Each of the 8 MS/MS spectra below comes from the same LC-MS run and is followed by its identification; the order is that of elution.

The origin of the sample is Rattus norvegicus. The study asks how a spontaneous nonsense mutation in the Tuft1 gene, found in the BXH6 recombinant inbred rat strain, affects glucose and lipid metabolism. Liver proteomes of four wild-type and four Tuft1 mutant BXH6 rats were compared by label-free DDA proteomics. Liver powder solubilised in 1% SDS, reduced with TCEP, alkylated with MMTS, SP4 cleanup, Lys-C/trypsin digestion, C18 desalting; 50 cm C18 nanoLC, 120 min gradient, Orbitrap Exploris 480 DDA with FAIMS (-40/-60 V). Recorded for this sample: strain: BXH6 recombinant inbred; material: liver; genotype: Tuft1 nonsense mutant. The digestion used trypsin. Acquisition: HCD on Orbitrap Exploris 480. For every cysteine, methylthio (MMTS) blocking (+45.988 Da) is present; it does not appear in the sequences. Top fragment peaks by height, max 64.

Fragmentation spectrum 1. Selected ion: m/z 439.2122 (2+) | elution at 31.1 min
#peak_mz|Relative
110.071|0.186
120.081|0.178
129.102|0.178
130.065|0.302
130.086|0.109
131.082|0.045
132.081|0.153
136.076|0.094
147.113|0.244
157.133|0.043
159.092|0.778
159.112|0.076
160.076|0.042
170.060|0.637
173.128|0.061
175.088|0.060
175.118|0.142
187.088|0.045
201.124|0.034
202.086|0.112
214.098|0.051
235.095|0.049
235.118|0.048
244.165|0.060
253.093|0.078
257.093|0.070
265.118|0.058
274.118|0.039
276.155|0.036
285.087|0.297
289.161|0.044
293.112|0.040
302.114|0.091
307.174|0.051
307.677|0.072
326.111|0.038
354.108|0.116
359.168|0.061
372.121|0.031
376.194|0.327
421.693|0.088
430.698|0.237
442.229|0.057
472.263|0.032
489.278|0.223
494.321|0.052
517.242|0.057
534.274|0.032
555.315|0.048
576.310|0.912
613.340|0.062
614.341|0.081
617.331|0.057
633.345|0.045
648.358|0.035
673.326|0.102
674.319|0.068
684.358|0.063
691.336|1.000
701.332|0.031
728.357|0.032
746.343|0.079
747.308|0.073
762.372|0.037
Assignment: WDSISNR
Certainty: high
Species: Rattus norvegicus
Order taken from the database: none
Identified fragments: 159.09 = imm(W) | 173.13 = internal-SI-CO | 175.12 = y1 | 201.12 = internal-SI | 274.12 = a2 | 289.16 = y2 | 302.11 = b2 | 359.17 = y3-NH3 | 376.19 = y3 | 430.70 = prec-NH3++ | 489.28 = y4 | 576.31 = y5 | 673.33 = y6-H2O | 691.34 = y6

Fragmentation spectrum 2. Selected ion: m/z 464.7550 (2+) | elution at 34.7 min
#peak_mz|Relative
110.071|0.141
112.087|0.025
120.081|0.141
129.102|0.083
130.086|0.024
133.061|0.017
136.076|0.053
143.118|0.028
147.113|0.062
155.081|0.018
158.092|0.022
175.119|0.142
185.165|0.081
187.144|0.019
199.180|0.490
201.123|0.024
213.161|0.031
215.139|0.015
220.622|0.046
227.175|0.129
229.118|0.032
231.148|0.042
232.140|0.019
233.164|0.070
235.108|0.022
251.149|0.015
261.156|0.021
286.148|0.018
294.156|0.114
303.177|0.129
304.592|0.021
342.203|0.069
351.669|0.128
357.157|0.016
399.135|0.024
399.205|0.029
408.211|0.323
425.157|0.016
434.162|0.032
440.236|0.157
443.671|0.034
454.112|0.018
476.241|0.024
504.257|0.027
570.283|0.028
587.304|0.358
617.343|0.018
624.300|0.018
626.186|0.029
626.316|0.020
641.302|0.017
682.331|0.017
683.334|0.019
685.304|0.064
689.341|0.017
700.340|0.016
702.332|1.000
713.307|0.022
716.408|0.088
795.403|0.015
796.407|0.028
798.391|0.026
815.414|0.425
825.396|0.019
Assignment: ILDFHQR
Certainty: high
Species: Rattus norvegicus
Order taken from the database: none
Identified fragments: 110.07 = imm(H) | 112.09 = imm(R-NH3) | 120.08 = imm(F) | 158.09 = y1-NH3 | 175.12 = y1 | 199.18 = a2 | 201.12 = internal-LD-CO | 227.18 = b2 | 229.12 = internal-LD | 286.15 = y2-NH3 | 294.16 = y4++ | 303.18 = y2 | 342.20 = b3 | 351.67 = y5++ | 399.21 = y6-H2O++ | 408.21 = y6++ | 440.24 = y3 | 570.28 = y4-NH3 | 587.30 = y4 | 685.30 = y5-NH3 | 702.33 = y5 | 798.39 = y6-NH3 | 815.41 = y6

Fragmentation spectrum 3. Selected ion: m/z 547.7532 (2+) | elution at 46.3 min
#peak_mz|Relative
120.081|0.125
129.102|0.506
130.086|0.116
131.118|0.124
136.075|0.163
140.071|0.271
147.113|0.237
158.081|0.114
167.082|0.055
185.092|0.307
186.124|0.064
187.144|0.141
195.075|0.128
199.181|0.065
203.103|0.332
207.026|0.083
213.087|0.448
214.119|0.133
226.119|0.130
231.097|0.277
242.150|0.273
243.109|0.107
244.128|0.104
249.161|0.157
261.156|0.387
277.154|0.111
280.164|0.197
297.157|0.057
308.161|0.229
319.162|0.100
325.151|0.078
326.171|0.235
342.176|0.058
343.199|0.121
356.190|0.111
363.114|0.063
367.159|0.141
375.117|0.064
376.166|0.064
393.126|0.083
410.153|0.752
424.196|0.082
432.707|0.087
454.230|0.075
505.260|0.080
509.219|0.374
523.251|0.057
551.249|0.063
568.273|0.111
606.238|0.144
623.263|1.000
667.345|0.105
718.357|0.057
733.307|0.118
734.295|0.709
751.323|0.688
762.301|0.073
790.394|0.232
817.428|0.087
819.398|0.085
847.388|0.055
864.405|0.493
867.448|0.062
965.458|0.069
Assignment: ETLQNVCNK
Certainty: high
Order taken from the database: none
Identified fragments: 129.10 = y1-H2O | 130.09 = y1-NH3 | 147.11 = y1 | 186.12 = internal-NV-CO | 203.10 = a2 | 213.09 = b2-H2O | 214.12 = internal-NV | 231.10 = b2 | 242.15 = internal-LQ | 243.11 = internal-QN | 244.13 = y2-NH3 | 261.16 = y2 | 326.17 = b3-H2O | 342.18 = internal-QNV | 343.20 = internal-TLQ | 356.19 = internal-LQN | 363.11 = internal-NVC | 376.17 = y6++ | 393.13 = y3-NH3 | 410.15 = y3 | 424.20 = y7-NH3++ | 432.71 = y7++ | 454.23 = b4-H2O | 509.22 = y4 | 568.27 = b5-H2O | 606.24 = y5-NH3 | 623.26 = y5 | 667.35 = b6-H2O | 734.30 = y6-NH3 | 751.32 = y6 | 847.39 = y7-NH3 | 864.41 = y7 | 965.46 = y8

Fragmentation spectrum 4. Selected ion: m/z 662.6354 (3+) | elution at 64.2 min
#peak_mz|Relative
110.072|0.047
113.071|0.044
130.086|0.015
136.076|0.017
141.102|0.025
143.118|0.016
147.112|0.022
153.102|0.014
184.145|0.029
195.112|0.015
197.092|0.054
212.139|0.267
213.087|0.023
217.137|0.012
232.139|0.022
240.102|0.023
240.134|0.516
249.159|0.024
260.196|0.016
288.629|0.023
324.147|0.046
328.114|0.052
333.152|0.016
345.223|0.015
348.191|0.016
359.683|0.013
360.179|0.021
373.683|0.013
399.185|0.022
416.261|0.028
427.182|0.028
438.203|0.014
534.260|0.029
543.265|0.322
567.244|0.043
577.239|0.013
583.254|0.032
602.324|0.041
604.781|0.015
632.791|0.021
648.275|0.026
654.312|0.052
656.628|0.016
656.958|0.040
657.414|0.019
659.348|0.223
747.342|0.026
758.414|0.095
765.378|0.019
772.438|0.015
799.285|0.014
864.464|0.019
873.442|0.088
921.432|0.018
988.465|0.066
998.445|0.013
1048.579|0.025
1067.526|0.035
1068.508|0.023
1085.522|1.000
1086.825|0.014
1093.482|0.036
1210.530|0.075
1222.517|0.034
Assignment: QQAEHAVEGDCDFHILK
Certainty: fairly high
Species: Rattus norvegicus
Order taken from the database: Q1-A6, G9-D10, F13-I15
Identified fragments: 110.07 = imm(H) | 130.09 = y1-NH3 | 147.11 = y1 | 240.10 = b2-NH3 | 260.20 = y2 | 288.63 = b5-H2O++ | 324.15 = b6-H2O++ | 333.15 = b6++ | 373.68 = b7-H2O++ | 438.20 = b8-H2O++ | 577.24 = b5-NH3 | 648.28 = b6-NH3 | 656.63 = prec-H2O+++ | 656.96 = prec-NH3+++ | 657.41 = y5 | 747.34 = b7-NH3 | 772.44 = y6 | 921.43 = y7 | 1093.48 = y9 | 1222.52 = y10

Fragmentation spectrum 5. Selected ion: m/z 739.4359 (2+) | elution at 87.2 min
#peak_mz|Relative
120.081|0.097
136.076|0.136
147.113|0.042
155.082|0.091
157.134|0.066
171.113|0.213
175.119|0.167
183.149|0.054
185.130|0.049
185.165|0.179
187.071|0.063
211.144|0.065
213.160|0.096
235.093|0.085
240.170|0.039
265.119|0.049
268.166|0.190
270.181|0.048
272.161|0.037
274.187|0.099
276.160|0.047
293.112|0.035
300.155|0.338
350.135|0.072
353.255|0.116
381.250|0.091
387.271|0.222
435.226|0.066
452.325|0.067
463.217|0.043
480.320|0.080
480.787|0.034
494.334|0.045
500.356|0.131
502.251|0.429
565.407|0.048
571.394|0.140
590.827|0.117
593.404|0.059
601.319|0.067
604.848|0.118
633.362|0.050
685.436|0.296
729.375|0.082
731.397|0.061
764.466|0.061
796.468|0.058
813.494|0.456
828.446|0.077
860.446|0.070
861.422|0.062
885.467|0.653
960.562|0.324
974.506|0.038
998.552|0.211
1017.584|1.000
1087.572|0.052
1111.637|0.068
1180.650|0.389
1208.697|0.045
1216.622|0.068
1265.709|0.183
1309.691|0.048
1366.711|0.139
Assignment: VLGPLIGVQVPEEK
Certainty: high
Species: Rattus norvegicus
Order taken from the database: V1-L2, P11-E13
Identified fragments: 147.11 = y1 | 185.17 = a2 | 213.16 = b2 | 268.17 = internal-LGP | 270.18 = b3 | 381.25 = internal-LGPL | 452.33 = a5 | 480.32 = b5 | 502.25 = y4 | 565.41 = a6 | 593.40 = b6 | 601.32 = y5 | 604.85 = y11++ | 633.36 = y12++ | 729.38 = y6 | 828.45 = y7 | 885.47 = y8 | 998.55 = y9 | 1111.64 = y10 | 1208.70 = y11 | 1265.71 = y12

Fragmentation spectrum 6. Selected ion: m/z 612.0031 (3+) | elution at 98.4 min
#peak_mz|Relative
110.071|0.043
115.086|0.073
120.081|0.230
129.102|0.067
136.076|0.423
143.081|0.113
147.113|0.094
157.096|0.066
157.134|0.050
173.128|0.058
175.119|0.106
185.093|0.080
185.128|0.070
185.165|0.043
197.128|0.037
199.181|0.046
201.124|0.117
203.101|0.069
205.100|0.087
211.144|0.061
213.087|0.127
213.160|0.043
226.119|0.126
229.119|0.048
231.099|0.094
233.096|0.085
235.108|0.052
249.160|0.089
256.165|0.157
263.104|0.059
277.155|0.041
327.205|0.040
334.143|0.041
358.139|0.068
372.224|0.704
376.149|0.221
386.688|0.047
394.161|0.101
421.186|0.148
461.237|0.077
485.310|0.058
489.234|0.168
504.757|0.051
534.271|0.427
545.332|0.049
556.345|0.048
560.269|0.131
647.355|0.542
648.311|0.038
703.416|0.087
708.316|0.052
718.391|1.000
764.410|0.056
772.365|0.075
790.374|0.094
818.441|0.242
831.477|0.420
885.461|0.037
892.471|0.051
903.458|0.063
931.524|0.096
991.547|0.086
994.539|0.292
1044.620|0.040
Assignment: AALAGGTTM[+15.9949]IIDFAIPQK
Certainty: high
Species: Rattus norvegicus
Order taken from the database: G5-M9, P16-Q17
Identified fragments: 115.09 = a2 | 120.08 = imm(F) | 129.10 = y1-H2O | 143.08 = b2 | 147.11 = y1 | 256.17 = b3 | 327.21 = b4 | 372.22 = y3 | 485.31 = y4 | 556.35 = y5 | 703.42 = y6 | 772.37 = b9-H2O | 790.37 = b9 | 818.44 = y7 | 903.46 = b10 | 931.52 = y8
Probable second peptide in the scan: ETYLAILMDR/2 at m/z 612.82, with 175.12 = y1 | 231.10 = b2 | 394.16 = b3 | 421.19 = y3 | 534.27 = y4 | 647.36 = y5 | 718.39 = y6 | 831.48 = y7 | 994.54 = y8

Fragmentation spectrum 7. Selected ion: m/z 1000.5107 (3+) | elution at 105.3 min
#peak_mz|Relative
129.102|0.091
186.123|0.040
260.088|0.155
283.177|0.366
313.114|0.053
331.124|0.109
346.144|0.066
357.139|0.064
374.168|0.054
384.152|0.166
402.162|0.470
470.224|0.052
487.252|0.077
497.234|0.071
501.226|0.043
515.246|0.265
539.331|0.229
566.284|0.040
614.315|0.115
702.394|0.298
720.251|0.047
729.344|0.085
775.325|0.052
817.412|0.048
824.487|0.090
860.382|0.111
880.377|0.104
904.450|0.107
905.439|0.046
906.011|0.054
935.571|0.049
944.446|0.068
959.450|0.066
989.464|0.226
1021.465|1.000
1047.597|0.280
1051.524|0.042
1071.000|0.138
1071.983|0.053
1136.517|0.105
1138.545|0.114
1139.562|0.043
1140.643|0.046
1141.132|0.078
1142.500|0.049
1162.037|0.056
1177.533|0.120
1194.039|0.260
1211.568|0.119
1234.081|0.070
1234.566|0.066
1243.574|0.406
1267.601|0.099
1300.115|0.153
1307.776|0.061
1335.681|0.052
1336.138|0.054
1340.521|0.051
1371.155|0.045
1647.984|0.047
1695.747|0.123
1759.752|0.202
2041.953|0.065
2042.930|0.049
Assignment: METDQDWPSVYPTAAPFKPSAVPLPVR
Certainty: fairly high
Species: Rattus norvegicus
Order taken from the database: M1-D6, P8-V10, P12-A15, P16-K18, P19-L24, P25-R27
Identified fragments: 186.12 = y3++ | 720.25 = b6 | 824.49 = y16++ | 906.01 = y17++ | 935.57 = y9 | 1047.60 = y20++ | 1140.64 = y21++ | 1307.78 = y12 | 1647.98 = y16

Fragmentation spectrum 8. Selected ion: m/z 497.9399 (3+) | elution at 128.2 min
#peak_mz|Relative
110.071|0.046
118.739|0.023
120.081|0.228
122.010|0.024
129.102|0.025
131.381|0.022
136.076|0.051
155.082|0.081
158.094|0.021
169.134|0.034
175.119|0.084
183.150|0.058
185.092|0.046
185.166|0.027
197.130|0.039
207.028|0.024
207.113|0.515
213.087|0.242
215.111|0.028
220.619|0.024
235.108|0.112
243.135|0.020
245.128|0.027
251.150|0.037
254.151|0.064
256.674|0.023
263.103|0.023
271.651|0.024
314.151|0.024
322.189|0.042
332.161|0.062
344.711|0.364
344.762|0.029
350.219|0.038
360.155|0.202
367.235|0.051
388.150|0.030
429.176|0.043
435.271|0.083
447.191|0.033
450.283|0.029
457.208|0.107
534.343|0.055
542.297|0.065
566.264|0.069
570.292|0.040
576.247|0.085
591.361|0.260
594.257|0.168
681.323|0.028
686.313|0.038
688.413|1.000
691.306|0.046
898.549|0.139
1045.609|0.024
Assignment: SFPDFPIPGVLFR
Certainty: high
Order taken from the database: S1-F2
Identified fragments: 120.08 = imm(F) | 155.08 = internal-PG | 158.09 = y1-NH3 | 175.12 = y1 | 185.09 = internal-PD-CO | 207.11 = a2 | 213.09 = internal-PD | 235.11 = b2 | 245.13 = internal-FP | 254.15 = internal-PGV | 263.10 = internal-DF | 314.15 = b3-H2O | 322.19 = y2 | 332.16 = b3 | 344.71 = y6++ | 360.16 = internal-FPD | 367.24 = internal-IPGV | 429.18 = b4-H2O | 435.27 = y3 | 447.19 = b4 | 457.21 = internal-PDFP | 534.34 = y4 | 566.26 = a5 | 570.29 = internal-PDFPI | 576.25 = b5-H2O | 591.36 = y5 | 594.26 = b5 | 688.41 = y6 | 691.31 = b6 | 898.55 = y8 | 1045.61 = y9